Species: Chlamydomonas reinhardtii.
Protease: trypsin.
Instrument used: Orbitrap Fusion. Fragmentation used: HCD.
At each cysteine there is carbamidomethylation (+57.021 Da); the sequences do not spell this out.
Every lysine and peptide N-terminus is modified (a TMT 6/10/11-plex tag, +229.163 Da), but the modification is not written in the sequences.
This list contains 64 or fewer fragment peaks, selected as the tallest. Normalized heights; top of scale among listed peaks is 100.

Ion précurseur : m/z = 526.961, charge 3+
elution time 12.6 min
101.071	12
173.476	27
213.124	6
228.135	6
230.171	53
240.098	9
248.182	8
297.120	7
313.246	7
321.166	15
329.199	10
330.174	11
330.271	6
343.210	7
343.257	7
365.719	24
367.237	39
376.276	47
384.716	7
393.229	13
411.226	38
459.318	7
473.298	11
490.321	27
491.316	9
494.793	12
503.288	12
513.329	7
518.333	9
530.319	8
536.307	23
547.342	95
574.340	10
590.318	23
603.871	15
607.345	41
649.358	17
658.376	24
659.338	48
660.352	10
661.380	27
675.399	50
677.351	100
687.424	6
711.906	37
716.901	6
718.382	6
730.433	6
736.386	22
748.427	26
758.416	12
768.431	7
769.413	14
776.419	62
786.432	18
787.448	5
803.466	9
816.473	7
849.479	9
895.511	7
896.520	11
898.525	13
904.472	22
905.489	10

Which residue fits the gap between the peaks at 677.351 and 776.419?
Peak-to-peak difference 99.068; matches valine (V), residue mass 99.068.

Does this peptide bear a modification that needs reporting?
No, none.

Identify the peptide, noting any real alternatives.
LCSSVQQGNK
Confidence: 0.99
Competing matches: none found

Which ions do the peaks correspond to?
m/z 101.071: imm(Q)
m/z 228.135: int VQ
m/z 230.171: whole tag
m/z 343.257: b1
m/z 376.276: y1
m/z 473.298: y2-NH3
m/z 490.321: y2
m/z 503.288: b2
m/z 530.319: y3-NH3
m/z 547.342: y3
m/z 590.318: b3
m/z 649.358: a4
m/z 658.376: y4-NH3
m/z 659.338: b4-H2O
m/z 675.399: y4
m/z 677.351: b4
m/z 748.427: a5
m/z 758.416: b5-H2O
m/z 776.419: b5
m/z 786.432: y5-NH3
m/z 803.466: y5
m/z 904.472: b6

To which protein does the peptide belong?
Pyruvate kinase (CHLRE_05g234700v5, A0A2K3DST4), residues 850 to 859.

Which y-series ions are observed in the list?
y1, y2, y3, y4 and y5.

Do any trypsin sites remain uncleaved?
The peptide contains none.